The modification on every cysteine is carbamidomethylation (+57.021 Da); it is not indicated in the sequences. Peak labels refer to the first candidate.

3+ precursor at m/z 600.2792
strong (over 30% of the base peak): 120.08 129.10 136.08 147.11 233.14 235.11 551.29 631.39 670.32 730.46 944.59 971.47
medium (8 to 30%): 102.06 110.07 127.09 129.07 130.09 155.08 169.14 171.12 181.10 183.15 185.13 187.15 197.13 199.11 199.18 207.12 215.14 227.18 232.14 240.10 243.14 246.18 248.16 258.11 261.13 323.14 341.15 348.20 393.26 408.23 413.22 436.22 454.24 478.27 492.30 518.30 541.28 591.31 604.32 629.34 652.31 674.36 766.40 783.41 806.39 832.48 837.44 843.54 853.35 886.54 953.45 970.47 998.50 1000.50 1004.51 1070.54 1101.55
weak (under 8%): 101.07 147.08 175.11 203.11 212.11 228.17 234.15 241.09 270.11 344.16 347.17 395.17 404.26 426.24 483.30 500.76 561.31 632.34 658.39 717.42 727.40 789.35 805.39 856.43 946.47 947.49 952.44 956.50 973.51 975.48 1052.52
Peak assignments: 129.10 [y1-H2O], 136.08 [imm Y], 147.11 [y1], 233.14 [a2], 670.32 [y6], 120.08 [imm F], 240.10 [internal-EGA-H2O], 130.09 [y1-NH3], 541.28 [y5], 207.12 [y3(2+)], 783.41 [y7], 102.06 [imm E], 258.11 [internal-EGA], 261.13 [b2], 413.22 [y3], 853.35 [b7], 197.13 [b2-CH4SO], 110.07 [imm H], 652.31 [y6-H2O], 946.47 [y8], 789.35 [b7-CH4SO], 395.17 [internal-EGAH]
Candidate: M(ox)ISFENDYLEGAHEK, probability 0.99
Modifications: oxidation on M1
Elemental formula: C78H115N19O28S
Theoretical neutral mass: 1797.7880 Da
Intensity explained: 34%
Backbone bonds with an ion: 7 of 14
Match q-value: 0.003
Precursor neutral mass: 1797.816 Da
Residues the ladder does not order: M1-I2, S3-D7, G11-A12, H13-E14

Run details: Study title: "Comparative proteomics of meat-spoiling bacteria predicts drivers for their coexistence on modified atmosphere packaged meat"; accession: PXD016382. The sample: material: bacterial cells; medium: meat simulation medium; time: exponential growth phase. Proteins were proteolysed with trypsin. Peptides were fragmented with HCD and the spectra were recorded on Q Exactive HF-X.